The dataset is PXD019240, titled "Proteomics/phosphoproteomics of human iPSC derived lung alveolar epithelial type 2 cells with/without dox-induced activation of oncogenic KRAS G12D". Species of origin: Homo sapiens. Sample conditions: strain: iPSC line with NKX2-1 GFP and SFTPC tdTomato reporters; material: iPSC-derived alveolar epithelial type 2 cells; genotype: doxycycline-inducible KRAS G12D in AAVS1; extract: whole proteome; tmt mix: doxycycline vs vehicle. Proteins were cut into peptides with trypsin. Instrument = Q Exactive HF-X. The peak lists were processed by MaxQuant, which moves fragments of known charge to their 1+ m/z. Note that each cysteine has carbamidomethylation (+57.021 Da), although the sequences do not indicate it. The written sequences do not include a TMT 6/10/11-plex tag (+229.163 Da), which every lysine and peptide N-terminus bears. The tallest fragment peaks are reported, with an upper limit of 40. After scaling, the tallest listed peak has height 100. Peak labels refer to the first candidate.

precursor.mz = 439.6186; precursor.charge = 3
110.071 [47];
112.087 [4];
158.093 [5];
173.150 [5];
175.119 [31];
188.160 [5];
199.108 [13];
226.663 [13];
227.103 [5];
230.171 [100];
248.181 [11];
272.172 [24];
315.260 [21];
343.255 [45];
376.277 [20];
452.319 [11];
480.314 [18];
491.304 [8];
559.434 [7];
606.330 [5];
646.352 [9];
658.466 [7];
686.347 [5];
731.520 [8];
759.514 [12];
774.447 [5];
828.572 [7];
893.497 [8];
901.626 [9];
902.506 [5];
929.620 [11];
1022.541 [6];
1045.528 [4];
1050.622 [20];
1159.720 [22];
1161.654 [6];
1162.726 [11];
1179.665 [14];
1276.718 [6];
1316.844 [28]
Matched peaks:
175.119  y1 +R
658.466  b2 +KA
828.572  b4 +LG
929.620  b5 +T
158.093  y1-NH3
559.434  a1
901.626  a5
1316.844  prec
112.087  imm R-NH3
230.171  whole tag
Candidate sequences:
#1 KALGTVNR [90%]
Formula: C52[13C]8H107N15[15N]2O15
Share of listed intensity explained: 35%
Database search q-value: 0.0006
Residues the ladder does not order: K1-A2, L3-G4, V6-N7